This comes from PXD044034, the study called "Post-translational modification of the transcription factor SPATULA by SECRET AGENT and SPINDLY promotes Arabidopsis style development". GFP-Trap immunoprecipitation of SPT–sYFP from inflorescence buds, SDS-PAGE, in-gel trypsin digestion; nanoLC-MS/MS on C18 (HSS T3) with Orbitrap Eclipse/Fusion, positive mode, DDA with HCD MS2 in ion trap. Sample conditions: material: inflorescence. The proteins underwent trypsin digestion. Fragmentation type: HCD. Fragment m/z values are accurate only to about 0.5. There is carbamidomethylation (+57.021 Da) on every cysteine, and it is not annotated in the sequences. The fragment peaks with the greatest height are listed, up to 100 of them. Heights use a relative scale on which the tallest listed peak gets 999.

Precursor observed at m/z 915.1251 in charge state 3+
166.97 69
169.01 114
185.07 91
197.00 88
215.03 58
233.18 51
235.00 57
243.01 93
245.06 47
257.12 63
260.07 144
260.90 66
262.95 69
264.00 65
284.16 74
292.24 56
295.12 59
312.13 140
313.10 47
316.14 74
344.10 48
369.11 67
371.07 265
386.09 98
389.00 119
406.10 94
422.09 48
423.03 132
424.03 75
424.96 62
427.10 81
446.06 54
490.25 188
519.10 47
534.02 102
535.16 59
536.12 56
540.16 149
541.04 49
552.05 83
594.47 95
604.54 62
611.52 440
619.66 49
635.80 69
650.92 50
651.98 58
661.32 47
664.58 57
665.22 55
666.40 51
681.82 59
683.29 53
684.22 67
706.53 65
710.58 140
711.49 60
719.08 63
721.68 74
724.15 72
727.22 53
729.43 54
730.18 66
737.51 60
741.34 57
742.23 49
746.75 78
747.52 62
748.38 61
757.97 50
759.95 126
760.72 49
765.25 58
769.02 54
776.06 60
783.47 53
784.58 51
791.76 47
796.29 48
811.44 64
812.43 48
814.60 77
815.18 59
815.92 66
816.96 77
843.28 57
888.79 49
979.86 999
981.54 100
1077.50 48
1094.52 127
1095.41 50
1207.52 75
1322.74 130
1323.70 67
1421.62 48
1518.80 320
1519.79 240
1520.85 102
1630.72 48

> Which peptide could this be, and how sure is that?
EMQYMIAVMQPVDIDPATVPKPNR - very strong

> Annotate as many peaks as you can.
y3 +PNR = 386.09, y5 +PK = 611.52, y6 +V = 710.58, y7 +T = 811.44, y9 +PA = 979.86, y9(2+) = 490.25, y10 +D = 1094.52, y14 = 1518.80, b3 +EMQ = 389.00, b4 +Y = 552.05, b5 +M = 683.29, b6 +I = 796.29, b13(2+) = 769.02, y5-NH3 = 594.47, b2-H2O = 243.01, b3-H2O = 371.07, b5-H2O = 665.22, a2 = 233.18, y14(2+) or b13-H2O(2+) = 759.95, y12 or b11 = 1322.74, y10 M+1 = 1095.41, y14 M+1 = 1519.79

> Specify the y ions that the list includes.
y3, y5, y6, y7, y9, y10 and y14.